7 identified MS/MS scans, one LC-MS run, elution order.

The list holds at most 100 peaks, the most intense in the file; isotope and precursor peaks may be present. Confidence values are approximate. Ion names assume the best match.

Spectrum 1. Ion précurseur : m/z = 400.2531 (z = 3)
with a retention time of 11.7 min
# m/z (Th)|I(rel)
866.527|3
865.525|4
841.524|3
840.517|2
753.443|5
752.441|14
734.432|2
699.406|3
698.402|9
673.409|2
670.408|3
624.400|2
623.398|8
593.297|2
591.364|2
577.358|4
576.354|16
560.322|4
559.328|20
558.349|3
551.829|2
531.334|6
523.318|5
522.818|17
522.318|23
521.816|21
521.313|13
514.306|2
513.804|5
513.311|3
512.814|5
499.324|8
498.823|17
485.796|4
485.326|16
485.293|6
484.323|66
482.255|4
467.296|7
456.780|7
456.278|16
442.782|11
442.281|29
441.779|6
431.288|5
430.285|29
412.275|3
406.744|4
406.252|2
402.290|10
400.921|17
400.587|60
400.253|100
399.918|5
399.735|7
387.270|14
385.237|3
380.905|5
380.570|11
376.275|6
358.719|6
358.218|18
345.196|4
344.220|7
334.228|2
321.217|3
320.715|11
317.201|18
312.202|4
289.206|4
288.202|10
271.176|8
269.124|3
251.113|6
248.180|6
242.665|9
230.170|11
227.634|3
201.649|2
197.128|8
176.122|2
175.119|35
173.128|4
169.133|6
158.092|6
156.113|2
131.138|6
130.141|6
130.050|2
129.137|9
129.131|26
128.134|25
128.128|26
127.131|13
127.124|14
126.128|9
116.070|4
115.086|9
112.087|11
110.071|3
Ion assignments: y1 +R (175.12); y2 +I (288.20); y3 +V (387.27); y4 +P (484.32); y4++ (242.67); y5++ +R (320.72); y6++ +E (385.24); y7++ +I (441.78); b1 +[TMT6plex]-S (317.20); b2 +I (430.29); b3 +E (559.33); b4++ +R (358.22); b5++ +P (406.74); b6++ +V (456.28); y1-NH3 (158.09); y2-NH3 (271.18); y4-NH3 (467.30); y5-NH3 (623.40); y5-NH3++ (312.20); y6-NH3 (752.44); y7-NH3 (865.53); b2-H2O (412.28); b4-NH3 (698.40); a2 (402.29); a3 (531.33); prec+++ (400.25); internal-PV-CO (169.13); internal-PV (197.13); imm(R-NH3) (112.09); tag ion (230.17); reporter (126.13); reporter (127.12); reporter (127.13); reporter (128.13); reporter (128.13); reporter (129.13); reporter (129.14); reporter (130.14); reporter (131.14); y1 M+1 (176.12); y2 M+1 (289.21); y5++ M+1 (321.22); b4++ M+1 (358.72); prec+++ M+1 (400.59); prec+++ M+2 (400.92); b2 M+1 (431.29); b6++ M+1 (456.78); y4 M+1 (485.33); y5-NH3 M+1 (624.40); b4-NH3 M+1 (699.41); y6-NH3 M+1 (753.44); y7-NH3 M+1 (866.53)
Top candidate: [TMT6plex]-SIERPVIR
Confidence: almost certain, 99%
Other contenders: none close
Mods: a TMT 6/10/11-plex tag on the N-terminus | Precursor error: -1.8 ppm | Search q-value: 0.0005 | Source protein: DUF8035 domain-containing protein (CTHT_0014550, G0S1R6) | Stretches of unproven order: none

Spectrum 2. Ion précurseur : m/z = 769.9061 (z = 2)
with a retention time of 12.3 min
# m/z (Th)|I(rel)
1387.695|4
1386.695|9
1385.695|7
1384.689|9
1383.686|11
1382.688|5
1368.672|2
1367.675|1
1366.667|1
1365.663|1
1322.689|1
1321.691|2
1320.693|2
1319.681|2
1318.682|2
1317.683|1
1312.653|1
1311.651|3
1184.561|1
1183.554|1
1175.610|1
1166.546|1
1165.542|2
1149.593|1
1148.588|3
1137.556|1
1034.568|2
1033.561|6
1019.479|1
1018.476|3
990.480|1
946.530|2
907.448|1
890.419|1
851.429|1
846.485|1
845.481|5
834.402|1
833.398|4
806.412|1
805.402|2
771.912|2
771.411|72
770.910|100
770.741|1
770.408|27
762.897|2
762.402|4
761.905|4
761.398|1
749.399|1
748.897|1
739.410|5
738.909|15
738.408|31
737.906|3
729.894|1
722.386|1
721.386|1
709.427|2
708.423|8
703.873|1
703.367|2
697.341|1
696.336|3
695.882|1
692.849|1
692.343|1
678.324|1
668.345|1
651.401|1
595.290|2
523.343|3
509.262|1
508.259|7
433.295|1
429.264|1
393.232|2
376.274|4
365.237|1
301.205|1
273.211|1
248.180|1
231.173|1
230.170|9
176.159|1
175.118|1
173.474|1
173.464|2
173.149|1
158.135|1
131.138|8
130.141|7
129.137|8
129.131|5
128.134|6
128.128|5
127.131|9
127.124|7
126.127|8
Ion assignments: y1 +K[TMT6plex] (376.27); y2 +G (433.30); y4 +QC[Carbamidomethyl] (721.39); b1 +[TMT6plex]-A (301.21); b2 +Q (429.26); y5-NH3 (833.40); a1 (273.21); prec-CH4SO++ (737.91); prec-NH3++ (761.40); tag ion (230.17); reporter (126.13); reporter (127.12); reporter (127.13); reporter (128.13); reporter (128.13); reporter (129.13); reporter (129.14); reporter (130.14); reporter (131.14); tag ion M+1 (231.17); y5-NH3 M+1 (834.40)
Top candidate: [TMT6plex]-AQM[Oxidation]LEQC[Carbamidomethyl]GK[TMT6plex]
Confidence: highly likely, 90%
Other contenders: none close
Mods: a TMT 6/10/11-plex tag on the N-terminus, oxidation on M3, carbamidomethylation on C7 and a TMT 6/10/11-plex tag on K9 | Precursor error: -1.4 ppm | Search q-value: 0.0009 | Source protein: Tryptophan synthase (CTHT_0000630, G0RYU7) | Stretches of unproven order: M3-E5, Q6-C7

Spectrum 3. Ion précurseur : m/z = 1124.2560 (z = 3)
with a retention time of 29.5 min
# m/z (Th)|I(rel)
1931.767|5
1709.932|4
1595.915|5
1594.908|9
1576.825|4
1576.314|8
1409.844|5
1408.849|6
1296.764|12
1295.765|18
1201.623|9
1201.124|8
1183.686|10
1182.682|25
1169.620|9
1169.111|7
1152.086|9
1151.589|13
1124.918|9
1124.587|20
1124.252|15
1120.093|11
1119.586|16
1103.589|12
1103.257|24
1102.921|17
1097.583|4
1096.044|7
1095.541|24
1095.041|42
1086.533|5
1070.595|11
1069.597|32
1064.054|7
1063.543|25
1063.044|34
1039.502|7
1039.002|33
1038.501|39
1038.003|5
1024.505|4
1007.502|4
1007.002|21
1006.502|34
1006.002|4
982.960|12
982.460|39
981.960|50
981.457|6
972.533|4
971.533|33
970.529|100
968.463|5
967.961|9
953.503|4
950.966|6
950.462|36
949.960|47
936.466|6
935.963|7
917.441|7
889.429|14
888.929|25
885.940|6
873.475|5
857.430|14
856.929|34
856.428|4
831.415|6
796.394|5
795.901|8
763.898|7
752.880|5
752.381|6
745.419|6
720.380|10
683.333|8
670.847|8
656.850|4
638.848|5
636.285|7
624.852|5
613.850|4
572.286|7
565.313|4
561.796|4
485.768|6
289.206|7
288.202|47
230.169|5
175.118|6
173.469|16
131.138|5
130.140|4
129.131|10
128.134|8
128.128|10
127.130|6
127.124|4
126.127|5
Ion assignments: y1 +R (175.12); y2 +I (288.20); y7 (745.42); y8 +Q (873.48); y9 +P (970.53); y9++ (485.77); y10 +V (1069.60); y11 +I (1182.68); y12 +L (1295.77); y13 +I (1408.85); y15 +GE (1594.91); y16 +D (1709.93); b4 (636.29); b6++ +K[TMT6plex]E (561.80); b8++ +AF (670.85); b9++ +Y (752.38); b10++ +S (795.90); b11++ +A (831.42); b12++ +D (888.93); b13++ +G (917.44); b14++ +E (981.96); b15++ +I (1038.50); b16++ +L (1095.04); b17++ +I (1151.59); b18++ +V (1201.12); y9-NH3 (953.50); b4-CH4SO (572.29); b16-NH3++ (1086.53); prec-CH4SO+++ (1102.92); prec+++ (1124.25); tag ion (230.17); reporter (126.13); reporter (127.12); reporter (127.13); reporter (128.13); reporter (128.13); reporter (129.13); reporter (130.14); reporter (131.14); y2 M+1 (289.21); b9++ M+1 (752.88); b12++ M+1 (889.43); y9 M+1 (971.53); y9 M+2 (972.53); b14++ M+1 (982.46); b14++ M+2 (982.96); b15++ M+1 (1039.00); b15++ M+2 (1039.50); y10 M+1 (1070.60); b16++ M+1 (1095.54); b16++ M+2 (1096.04); prec-CH4SO+++ M+1 (1103.26); prec-CH4SO+++ M+2 (1103.59); prec+++ M+1 (1124.59); prec+++ M+2 (1124.92); b17++ M+1 (1152.09); y11 M+1 (1183.69); b18++ M+1 (1201.62); y12 M+1 (1296.76); y13 M+1 (1409.84); y15 M+1 (1595.92)
Top candidate: [TMT6plex]-SM[Oxidation]GDK[TMT6plex]EAFYSADGEILIVPQTGALDIR
Confidence: almost certain, 99%
Other contenders: none close
Mods: a TMT 6/10/11-plex tag on the N-terminus, oxidation on M2 and a TMT 6/10/11-plex tag on K5 | Precursor error: -2.1 ppm | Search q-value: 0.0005 | Source protein: homogentisate 1,2-dioxygenase (CTHT_0044520, G0S946) | Stretches of unproven order: S1-D4, K5-E6, A7-F8, T21-D25

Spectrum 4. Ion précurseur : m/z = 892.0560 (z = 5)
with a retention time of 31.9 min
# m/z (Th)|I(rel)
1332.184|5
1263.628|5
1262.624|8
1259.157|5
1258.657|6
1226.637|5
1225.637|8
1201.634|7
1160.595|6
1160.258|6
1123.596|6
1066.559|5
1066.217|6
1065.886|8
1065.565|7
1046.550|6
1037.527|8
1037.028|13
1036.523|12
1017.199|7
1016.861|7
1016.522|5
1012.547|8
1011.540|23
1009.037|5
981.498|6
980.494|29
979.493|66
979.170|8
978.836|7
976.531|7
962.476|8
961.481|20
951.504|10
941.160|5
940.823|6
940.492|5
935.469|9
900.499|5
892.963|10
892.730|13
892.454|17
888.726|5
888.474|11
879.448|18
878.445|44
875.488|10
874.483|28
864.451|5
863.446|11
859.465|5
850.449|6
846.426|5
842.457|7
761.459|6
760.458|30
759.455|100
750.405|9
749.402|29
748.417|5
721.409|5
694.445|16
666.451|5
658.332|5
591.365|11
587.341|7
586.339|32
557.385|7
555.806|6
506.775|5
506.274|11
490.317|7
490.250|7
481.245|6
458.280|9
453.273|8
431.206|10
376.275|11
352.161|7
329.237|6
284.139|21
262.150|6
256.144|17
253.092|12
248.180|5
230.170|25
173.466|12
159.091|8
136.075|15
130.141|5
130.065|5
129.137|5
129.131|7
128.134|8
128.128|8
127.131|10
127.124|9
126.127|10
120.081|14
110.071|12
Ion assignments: y1 +K[TMT6plex] (376.28); y2 +N (490.32); y3 +T (591.37); y5 +PA (759.46); y6 +D (874.48); y7 +H (1011.54); y7++ (506.27); y8++ +V (555.81); y9 +D (1225.64); y17++ (1036.52); y19+++ +FK[TMT6plex] (859.47); y21+++ +NE (940.49); y23+++ +ID (1016.52); b1 +[TMT6plex]-V (329.24); b2 +E (458.28); b3 +Q (586.34); b4 +Y (749.40); b5 +E (878.45); b6 +T (979.49); b8 +PW (1262.62); b6-H2O (961.48); a4 (721.41); a5 (850.45); a6 (951.50); internal-HD (253.09); internal-PW-CO (256.14); internal-PW (284.14); internal-DVH (352.16); internal-PWF (431.21); internal-NEFK[TMT6plex] (748.42); imm(H) (110.07); imm(F) (120.08); imm(Y) (136.08); imm(W) (159.09); tag ion (230.17); reporter (126.13); reporter (127.12); reporter (127.13); reporter (128.13); reporter (128.13); reporter (129.13); reporter (129.14); reporter (130.14); y7++ M+1 (506.78); b3 M+1 (587.34); b4 M+1 (750.41); y5 M+1 (760.46); y5 M+2 (761.46); y6 M+1 (875.49); b5 M+1 (879.45); y21+++ M+1 (940.82); y21+++ M+2 (941.16); b6 M+1 (980.49); b6 M+2 (981.50); y7 M+1 (1012.55); y23+++ M+1 (1016.86); y23+++ M+2 (1017.20); y17++ M+1 (1037.03); y17++ M+2 (1037.53); y9 M+1 (1226.64); b8 M+1 (1263.63)
Top candidate: [TMT6plex]-VEQYETPWFIDNEFK[TMT6plex]PSATTEFIDVHDPATNK[TMT6plex]
Confidence: almost certain, 99%
Other contenders: none close
Mods: a TMT 6/10/11-plex tag on the N-terminus, a TMT 6/10/11-plex tag on K15 and a TMT 6/10/11-plex tag on K32 | Precursor error: -1.9 ppm | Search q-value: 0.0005 | Source protein: methylmalonate-semialdehyde dehydrogenase (CoA acylating) (CTHT_0053600, G0SBH5) | Stretches of unproven order: P7-W8, I10-D11, N12-E13, F14-K15, P16-I23, P28-A29

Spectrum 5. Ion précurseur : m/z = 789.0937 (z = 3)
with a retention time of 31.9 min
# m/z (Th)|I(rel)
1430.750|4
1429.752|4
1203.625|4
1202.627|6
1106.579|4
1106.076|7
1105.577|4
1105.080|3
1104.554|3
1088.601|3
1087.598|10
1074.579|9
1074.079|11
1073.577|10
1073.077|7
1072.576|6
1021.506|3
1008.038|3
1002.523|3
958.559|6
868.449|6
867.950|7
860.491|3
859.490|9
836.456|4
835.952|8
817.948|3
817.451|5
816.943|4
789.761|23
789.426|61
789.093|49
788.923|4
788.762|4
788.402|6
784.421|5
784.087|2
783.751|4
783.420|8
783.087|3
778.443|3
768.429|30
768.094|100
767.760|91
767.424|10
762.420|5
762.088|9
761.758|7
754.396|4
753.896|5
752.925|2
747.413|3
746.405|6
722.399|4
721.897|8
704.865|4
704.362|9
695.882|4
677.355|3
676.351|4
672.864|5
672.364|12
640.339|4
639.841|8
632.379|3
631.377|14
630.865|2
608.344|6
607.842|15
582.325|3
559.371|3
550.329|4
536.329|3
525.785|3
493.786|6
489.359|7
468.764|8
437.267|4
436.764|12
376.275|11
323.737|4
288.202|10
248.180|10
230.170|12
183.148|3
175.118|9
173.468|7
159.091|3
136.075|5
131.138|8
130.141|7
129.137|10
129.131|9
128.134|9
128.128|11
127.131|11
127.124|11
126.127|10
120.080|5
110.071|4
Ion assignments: y1 +R (175.12); y2 +L (288.20); y5 +TLE (631.38); y6 +D (746.41); y7 +L (859.49); y8 +V (958.56); y9 +E (1087.60); y10 +D (1202.63); y12 +NL (1429.75); b4++ (468.76); b5++ +N (525.79); b6++ +L (582.33); b7++ +D (639.84); b8++ +E (704.36); b9++ +V (753.90); b11++ +LD (867.95); prec-CH4SO+++ (767.76); prec-H2O+++ (783.09); prec-NH3+++ (783.42); prec+++ (789.09); tag ion (230.17); reporter (126.13); reporter (127.12); reporter (127.13); reporter (128.13); reporter (128.13); reporter (129.13); reporter (129.14); reporter (130.14); reporter (131.14); y5 M+1 (632.38); b7++ M+1 (640.34); b8++ M+1 (704.87); y6 M+1 (747.41); b9++ M+1 (754.40); prec-CH4SO+++ M+1 (768.09); prec-CH4SO+++ M+2 (768.43); prec-NH3+++ M+1 (783.75); prec-NH3+++ M+2 (784.09); prec-NH3+++ M+3 (784.42); prec+++ M+1 (789.43); prec+++ M+2 (789.76); y7 M+1 (860.49); b11++ M+1 (868.45); y9 M+1 (1088.60); y10 M+1 (1203.63); y12 M+1 (1430.75)
Top candidate: [TMT6plex]-K[TMT6plex]SM[Oxidation]DNLDEVLDTLELR
Confidence: almost certain, 99%
Other contenders: none close
Mods: a TMT 6/10/11-plex tag on the N-terminus, a TMT 6/10/11-plex tag on K1 and oxidation on M3 | Precursor error: -0.8 ppm | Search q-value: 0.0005 | Source protein: Translation initiation factor RLI1 (RLI1, G0SEV9) | Stretches of unproven order: K1-D4, T12-E14

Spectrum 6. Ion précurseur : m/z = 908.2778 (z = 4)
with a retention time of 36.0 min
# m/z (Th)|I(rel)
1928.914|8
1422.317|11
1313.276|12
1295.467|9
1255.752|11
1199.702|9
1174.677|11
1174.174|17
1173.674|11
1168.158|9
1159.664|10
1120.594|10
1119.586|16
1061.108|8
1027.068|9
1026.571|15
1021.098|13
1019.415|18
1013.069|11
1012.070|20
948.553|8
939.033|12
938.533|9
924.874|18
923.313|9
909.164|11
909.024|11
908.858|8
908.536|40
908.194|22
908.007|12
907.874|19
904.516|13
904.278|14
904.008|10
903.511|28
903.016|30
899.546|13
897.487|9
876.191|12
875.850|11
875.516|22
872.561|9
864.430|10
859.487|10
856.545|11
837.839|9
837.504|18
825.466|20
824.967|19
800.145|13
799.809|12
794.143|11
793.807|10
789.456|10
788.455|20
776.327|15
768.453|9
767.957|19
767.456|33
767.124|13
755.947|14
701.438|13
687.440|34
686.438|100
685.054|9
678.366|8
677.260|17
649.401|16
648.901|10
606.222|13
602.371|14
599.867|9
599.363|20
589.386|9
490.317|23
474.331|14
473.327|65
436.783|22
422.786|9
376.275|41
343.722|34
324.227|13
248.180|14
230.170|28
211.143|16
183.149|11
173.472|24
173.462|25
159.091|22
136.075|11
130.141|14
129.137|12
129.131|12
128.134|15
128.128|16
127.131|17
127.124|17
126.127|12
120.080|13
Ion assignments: y1 +K[TMT6plex] (376.28); y2 +P (473.33); y3 +E (602.37); y4 +W (788.46); y5 +A (859.49); b4 (872.56); b4++ (436.78); b7++ +PVE (599.36); b8++ +V (648.90); b10++ +VD (755.95); b16+++ (799.81); b17++ +I (1255.75); b17+++ (837.50); b18+++ +N (875.52); imm(F) (120.08); imm(W) (159.09); tag ion (230.17); reporter (126.13); reporter (127.12); reporter (127.13); reporter (128.13); reporter (128.13); reporter (129.13); reporter (129.14); reporter (130.14); y2 M+1 (474.33); b7++ M+1 (599.87); b8++ M+1 (649.40); y4 M+1 (789.46); b16+++ M+1 (800.15); b17+++ M+1 (837.84); b18+++ M+1 (875.85); b18+++ M+2 (876.19)
Top candidate: [TMT6plex]-EK[TMT6plex]GVPVEVVDTIK[TMT6plex]DTVINFAWEPK[TMT6plex]
Confidence: almost certain, 99%
Other contenders: none close
Mods: a TMT 6/10/11-plex tag on the N-terminus, a TMT 6/10/11-plex tag on K2, a TMT 6/10/11-plex tag on K13 and a TMT 6/10/11-plex tag on K24 | Precursor error: -1.9 ppm | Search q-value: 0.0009 | Source protein: Eukaryotic translation initiation factor 3 subunit B (PRT1, G0RXS6) | Stretches of unproven order: E1-V4, P5-E7, V9-D10, T11-V16

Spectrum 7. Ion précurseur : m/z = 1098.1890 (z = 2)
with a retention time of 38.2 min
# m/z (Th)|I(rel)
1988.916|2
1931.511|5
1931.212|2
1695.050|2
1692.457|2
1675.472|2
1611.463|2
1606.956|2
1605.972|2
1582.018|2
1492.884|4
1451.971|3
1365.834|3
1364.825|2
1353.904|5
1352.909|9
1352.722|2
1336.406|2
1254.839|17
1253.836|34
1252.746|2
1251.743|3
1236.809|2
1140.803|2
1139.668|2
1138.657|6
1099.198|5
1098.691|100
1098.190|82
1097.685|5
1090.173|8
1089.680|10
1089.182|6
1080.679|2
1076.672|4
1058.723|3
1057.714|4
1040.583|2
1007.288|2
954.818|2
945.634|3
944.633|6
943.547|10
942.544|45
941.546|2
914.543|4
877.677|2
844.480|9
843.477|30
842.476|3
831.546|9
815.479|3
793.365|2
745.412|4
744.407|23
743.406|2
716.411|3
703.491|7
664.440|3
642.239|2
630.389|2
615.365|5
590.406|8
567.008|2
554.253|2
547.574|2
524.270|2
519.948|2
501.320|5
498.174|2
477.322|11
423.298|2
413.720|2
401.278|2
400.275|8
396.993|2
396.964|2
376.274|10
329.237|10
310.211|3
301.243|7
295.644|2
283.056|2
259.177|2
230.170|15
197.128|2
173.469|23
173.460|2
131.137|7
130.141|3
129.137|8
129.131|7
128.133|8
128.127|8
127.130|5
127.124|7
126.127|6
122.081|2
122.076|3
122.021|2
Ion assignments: y1 +K[TMT6plex] (376.27); y2 +T (477.32); y3 +L (590.41); y4 +L (703.49); y5 +Q (831.55); y6 +L (944.63); y7 +L (1057.71); y9 +PV (1253.84); y10 +V (1352.91); y11 +V (1451.97); y13 +NE (1695.05); b1 +[TMT6plex]-V (329.24); b2 +A (400.28); b3 +T (501.32); b4 +N (615.37); b5 +E (744.41); b6 +V (843.48); b7 +V (942.54); b9 +PV (1138.66); b10 +L (1251.74); b11 +L (1364.83); b12 +Q (1492.88); b13 +L (1605.97); y9-NH3 (1236.81); a1 (301.24); a5 (716.41); a6 (815.48); a7 (914.54); prec-H2O++ (1089.18); prec-NH3++ (1089.68); prec++ (1098.19); internal-VP (197.13); internal-PVL (310.21); internal-PVLL (423.30); internal-PVLLQL (664.44); tag ion (230.17); reporter (126.13); reporter (127.12); reporter (127.13); reporter (128.13); reporter (128.13); reporter (129.13); reporter (129.14); reporter (130.14); reporter (131.14); b2 M+1 (401.28); b5 M+1 (745.41); b6 M+1 (844.48); b7 M+1 (943.55); y6 M+1 (945.63); y7 M+1 (1058.72); prec-NH3++ M+1 (1090.17); prec++ M+1 (1098.69); prec++ M+2 (1099.20); b9 M+1 (1139.67); b10 M+1 (1252.75); y9 M+1 (1254.84); y10 M+1 (1353.90); b11 M+1 (1365.83)
Top candidate: [TMT6plex]-VATNEVVPVLLQLLTK[TMT6plex]
Confidence: almost certain, 99%
Other contenders: none close
Mods: a TMT 6/10/11-plex tag on the N-terminus and a TMT 6/10/11-plex tag on K16 | Precursor error: -3.3 ppm | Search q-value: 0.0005 | Source protein: Importin-95 (CTHT_0012280, G0S143) | Stretches of unproven order: P8-V9

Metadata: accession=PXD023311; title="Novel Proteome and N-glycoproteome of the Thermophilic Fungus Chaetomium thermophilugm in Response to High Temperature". Origin (species): Thermochaetoides thermophila. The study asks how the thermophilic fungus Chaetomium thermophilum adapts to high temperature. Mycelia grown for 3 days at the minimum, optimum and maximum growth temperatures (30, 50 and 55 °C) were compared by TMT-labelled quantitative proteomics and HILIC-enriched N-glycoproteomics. Sample conditions: strain: CGMCC 3.17990; material: mycelium; medium: CCM medium; time: 3 days growth; temperature: 30, 50 and 55 °C mixed in one TMT set; fraction: 16. Digestion enzyme: trypsin. Acquired on Q Exactive Plus with HCD.